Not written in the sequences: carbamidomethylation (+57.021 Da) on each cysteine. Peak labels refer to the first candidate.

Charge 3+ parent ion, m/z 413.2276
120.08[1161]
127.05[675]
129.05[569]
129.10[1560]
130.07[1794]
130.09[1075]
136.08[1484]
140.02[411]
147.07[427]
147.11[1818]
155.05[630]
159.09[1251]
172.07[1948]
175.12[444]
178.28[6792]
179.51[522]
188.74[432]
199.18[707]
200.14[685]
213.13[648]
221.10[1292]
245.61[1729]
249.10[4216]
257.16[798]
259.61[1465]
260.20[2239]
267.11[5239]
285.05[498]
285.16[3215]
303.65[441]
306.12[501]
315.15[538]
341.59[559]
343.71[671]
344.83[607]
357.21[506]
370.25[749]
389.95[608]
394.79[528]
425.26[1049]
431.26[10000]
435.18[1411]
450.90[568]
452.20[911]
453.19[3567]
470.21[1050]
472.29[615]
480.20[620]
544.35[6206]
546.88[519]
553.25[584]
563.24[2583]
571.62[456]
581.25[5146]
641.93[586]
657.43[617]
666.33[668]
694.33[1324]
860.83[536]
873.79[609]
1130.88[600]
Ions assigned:
- 129.10: y1-H2O
- 130.09: y1-NH3
- 147.11: y1
- 159.09: immonium W
- 172.07: internal-GN
- 249.10: b2-H2O
- 260.20: y2
- 267.11: b2
- 285.16: internal-LGN
- 315.15: internal-WQ
- 357.21: y3-NH3
- 431.26: y4
- 435.18: b3-H2O
- 452.20: internal-HWQ
- 453.19: b3
- 544.35: y5
- 553.25: a4
- 563.24: b4-H2O
- 581.25: b4
- 657.43: y6
- 666.33: a5
- 694.33: b5
Suggested sequence: EHWQLLGNLK
Confidence in the match: 99%
Modified residues: none | Formula: C57H88N16O15 | Mass error: -0.4 ppm | Bonds covered: 7 of 9 | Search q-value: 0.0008 | Order not shown by the fragments: E1-H2, G7-N8

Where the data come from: organism=Homo sapiens. Sample conditions: material: SDS-PAGE gel band of crosslinked product (~126 kDa); treatment: crosslinking with Rab5a(Q79L)-GTP carrying BrCO6K at position 84; crosslinking partner: VPS34 complex II. The protease used was trypsin. Tandem mass spectra were obtained on Orbitrap Fusion Lumos.